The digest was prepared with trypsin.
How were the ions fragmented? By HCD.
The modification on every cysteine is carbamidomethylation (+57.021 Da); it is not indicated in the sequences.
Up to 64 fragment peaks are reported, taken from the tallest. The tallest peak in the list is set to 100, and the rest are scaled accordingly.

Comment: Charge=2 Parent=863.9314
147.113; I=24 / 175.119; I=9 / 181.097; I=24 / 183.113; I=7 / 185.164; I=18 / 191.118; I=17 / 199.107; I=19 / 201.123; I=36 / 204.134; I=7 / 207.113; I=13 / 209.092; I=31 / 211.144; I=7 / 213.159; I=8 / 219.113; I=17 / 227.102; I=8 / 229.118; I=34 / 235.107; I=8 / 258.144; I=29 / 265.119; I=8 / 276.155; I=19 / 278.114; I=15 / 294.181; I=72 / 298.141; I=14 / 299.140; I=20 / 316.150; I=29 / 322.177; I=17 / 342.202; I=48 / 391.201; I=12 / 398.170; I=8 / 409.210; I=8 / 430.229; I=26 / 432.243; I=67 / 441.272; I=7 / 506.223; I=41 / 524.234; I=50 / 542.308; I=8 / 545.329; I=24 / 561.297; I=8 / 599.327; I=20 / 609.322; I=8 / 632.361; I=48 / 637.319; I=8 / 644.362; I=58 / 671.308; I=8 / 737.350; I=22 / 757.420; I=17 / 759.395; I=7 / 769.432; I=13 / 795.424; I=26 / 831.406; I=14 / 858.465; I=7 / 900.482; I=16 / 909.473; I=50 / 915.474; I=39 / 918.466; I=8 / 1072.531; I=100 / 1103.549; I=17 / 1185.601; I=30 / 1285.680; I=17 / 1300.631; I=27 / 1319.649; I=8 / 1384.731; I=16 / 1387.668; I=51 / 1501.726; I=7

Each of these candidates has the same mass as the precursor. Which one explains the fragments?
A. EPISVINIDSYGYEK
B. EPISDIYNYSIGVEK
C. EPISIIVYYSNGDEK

B, that is, EPISDIYNYSIGVEK. b and y ions matched in the spectrum: 5 for A, 12 for B and 5 for C.

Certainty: confident, 99%
Interpreted peaks: y1 (147.113), int(IS-H2O) (183.113), a2 (199.107), int(IS) (201.123), b2-H2O (209.092), int(PI) (211.144), b2 (227.102), int(DI) (229.118), y2-H2O (258.144), y2 (276.155), int(YN) (278.114), int(ISD-H2O) (298.141), int(ISD) (316.150), b3-H2O (322.177), b4-H2O (409.210), y4 (432.243), int(DIYN) (506.223), b5-H2O (524.234), y5 (545.329), y6 (632.361), b6-H2O (637.319), y7 (795.424), y8 (909.473), y9 (1072.531), y10 (1185.601), y11 (1300.631), y12 (1387.668)